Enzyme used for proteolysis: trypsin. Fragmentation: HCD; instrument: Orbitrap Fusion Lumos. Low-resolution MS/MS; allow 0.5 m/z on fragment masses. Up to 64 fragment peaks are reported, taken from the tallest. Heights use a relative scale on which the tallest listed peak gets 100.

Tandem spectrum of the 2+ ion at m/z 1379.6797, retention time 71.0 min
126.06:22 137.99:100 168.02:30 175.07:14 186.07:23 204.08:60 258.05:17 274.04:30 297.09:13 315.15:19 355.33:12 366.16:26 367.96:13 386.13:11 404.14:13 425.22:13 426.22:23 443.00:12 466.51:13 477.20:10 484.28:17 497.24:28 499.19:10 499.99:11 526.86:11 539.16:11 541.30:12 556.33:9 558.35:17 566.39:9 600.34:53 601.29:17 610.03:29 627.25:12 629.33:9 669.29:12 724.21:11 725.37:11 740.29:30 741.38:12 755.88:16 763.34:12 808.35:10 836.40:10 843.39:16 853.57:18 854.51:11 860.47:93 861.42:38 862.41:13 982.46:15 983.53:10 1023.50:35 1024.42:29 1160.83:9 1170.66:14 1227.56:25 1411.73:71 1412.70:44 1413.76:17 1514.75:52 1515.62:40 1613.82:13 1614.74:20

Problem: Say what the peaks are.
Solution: y1+ at 175.07, b3+ at 355.33, y3-H2O+ at 386.13, y3+ at 404.14, b4+ at 484.28, b5+ at 541.30, y5+ at 600.34, y5+ iso1 at 601.29, b6+ at 669.29, b7+ at 740.29, b7+ iso1 at 741.38, y6+ at 763.34, b8-NH3+ at 836.40, y7-NH3+ at 843.39, b8+ at 853.57, b8+ iso1 at 854.51, y7+ at 860.47, y7+ iso1 at 861.42, b9+ at 982.46, b9+ iso1 at 983.53, y8+ at 1023.50, y8+ iso1 at 1024.42, y9+ at 1170.66, y10+ or b11-NH3+ at 1227.56, y12+ at 1411.73, y12+ iso1 at 1412.70, y13+ at 1514.75, y13+ iso1 at 1515.62, y14+ at 1613.82

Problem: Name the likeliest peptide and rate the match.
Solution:
- LLQEGQALEYVCPSGFYPYPVQTR (prob. 99%)